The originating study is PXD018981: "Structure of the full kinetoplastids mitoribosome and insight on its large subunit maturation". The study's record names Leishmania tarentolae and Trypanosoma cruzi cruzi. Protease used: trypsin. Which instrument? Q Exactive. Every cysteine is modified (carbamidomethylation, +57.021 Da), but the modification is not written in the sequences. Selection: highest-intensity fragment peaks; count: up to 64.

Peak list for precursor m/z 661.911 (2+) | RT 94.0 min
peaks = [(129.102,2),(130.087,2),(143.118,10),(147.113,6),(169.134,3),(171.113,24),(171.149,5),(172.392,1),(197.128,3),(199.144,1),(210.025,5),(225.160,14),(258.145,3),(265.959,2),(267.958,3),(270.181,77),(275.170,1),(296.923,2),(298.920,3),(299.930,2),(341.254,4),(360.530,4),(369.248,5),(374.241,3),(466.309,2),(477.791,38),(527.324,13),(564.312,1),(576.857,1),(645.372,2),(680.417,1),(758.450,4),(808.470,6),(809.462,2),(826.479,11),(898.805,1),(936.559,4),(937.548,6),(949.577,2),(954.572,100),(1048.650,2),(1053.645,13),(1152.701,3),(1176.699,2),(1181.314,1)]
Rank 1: GLVVPVLRDVQK (confident)
Modifications: none
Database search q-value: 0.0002
Residues the ladder does not order: G1-L2, R8-D9
Peak labels:
| m/z | ion |
|---|---|
| 129.102 | y1-H2O |
| 130.087 | y1-NH3 |
| 143.118 | a2 |
| 147.113 | y1 |
| 169.134 | int. VP-CO |
| 171.113 | b2 |
| 171.149 | int. VV-CO |
| 197.128 | int. VP |
| 199.144 | int. VV |
| 258.145 | y2-NH3 |
| 270.181 | b3 |
| 275.170 | y2 |
| 341.254 | a4 |
| 369.248 | b4 |
| 374.241 | y3 |
| 466.309 | b5 |
| 477.791 | y8(2+) |
| 527.324 | y9(2+) |
| 576.857 | y10(2+) |
| 645.372 | y5 |
| 758.450 | y6 |
| 936.559 | y8-H2O |
| 937.548 | y8-NH3 |
| 949.577 | b9 |
| 954.572 | y8 |
| 1048.650 | b10 |
| 1053.645 | y9 |
| 1152.701 | y10 |
| 1176.699 | b11 |